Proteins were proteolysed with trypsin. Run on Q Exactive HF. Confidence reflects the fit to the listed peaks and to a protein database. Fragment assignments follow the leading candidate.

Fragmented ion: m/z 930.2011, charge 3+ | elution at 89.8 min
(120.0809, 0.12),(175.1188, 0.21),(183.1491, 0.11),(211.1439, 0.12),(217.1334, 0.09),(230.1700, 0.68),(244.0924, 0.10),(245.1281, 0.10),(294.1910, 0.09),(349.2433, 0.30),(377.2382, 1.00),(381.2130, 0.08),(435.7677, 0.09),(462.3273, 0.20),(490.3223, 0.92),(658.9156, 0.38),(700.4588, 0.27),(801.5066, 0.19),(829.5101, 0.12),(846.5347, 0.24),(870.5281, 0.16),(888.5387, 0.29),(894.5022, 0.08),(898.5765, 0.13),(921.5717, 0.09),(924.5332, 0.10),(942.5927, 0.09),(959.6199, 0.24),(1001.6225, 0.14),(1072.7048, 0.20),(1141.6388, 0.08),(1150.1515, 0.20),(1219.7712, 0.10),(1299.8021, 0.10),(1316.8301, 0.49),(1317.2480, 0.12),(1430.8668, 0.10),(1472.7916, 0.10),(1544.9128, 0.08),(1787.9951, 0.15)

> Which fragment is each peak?
120.0809,imm(F)
175.1188,y_1
183.1491,int. LP-CO
211.1439,int. LP
217.1334,int. PF-CO
230.1700,tag ion
244.0924,int. NE
245.1281,int. PF
349.2433,a_1
377.2382,b_1
462.3273,a_2
490.3223,b_2
658.9156,y_9++
700.4588,b_4
801.5066,b_5
829.5101,y_5-NH3
846.5347,y_5
870.5281,b_6-H2O
888.5387,b_6
894.5022,y_13++
924.5332,precursor-NH3+++
942.5927,y_6-NH3
959.6199,y_6
1001.6225,b_7
1072.7048,y_7
1141.6388,y_18-NH3++
1150.1515,y_18++
1219.7712,y_8
1299.8021,y_9-NH3
1316.8301,y_9
1430.8668,y_10
1472.7916,b_11
1544.9128,y_11
1787.9951,y_13

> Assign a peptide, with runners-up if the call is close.
(+229.16)-FLPLTSINENNPFLINSIK(+229.16)R 0.99

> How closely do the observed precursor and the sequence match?
With a calculated m/z of 930.2090, the error comes to -8.5 ppm.

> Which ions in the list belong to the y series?
y1, y5, y6, y7, y8, y9, y10, y11, y13 and y18.

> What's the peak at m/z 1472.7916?
m/z 1472.7916 is identified as b_11, representing the first 11 residues (FLPLTSINENN), charge 1+.

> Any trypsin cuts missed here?
The missed-cleavage count is 1, with no cut after K19.